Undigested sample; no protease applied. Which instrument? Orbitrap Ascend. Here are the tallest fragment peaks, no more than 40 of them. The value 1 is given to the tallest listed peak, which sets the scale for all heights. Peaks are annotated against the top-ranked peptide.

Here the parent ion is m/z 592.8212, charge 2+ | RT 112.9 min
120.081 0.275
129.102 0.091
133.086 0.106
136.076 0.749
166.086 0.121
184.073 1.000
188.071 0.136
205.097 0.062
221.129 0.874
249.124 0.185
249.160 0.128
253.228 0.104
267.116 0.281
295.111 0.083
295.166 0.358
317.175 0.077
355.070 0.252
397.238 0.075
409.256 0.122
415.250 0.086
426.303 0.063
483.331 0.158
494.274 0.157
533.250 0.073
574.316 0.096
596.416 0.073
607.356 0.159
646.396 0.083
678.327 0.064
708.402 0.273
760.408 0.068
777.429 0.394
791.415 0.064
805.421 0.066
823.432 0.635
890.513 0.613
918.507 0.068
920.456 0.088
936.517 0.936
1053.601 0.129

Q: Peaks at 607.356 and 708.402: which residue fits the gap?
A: The peaks are 101.046 apart, matching threonine (T) with residue mass 101.048.

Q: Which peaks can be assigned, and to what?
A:
| m/z | ion |
|---|---|
| 166.09 | y1 |
| 494.27 | y4 |
| 607.36 | y5 |
| 708.40 | y6 |
| 823.43 | y7 |
| 936.52 | y8 |
| 249.12 | b2 |
| 805.42 | y7-18 |
| 918.51 | y8-18 |
| 221.13 | a2 |
| 120.08 | F immonium |

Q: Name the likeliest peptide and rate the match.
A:
- TFLDTIATRF: high, 99%

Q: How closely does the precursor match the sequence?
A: Calculated m/z 592.8191 implies an error of +3.5 ppm.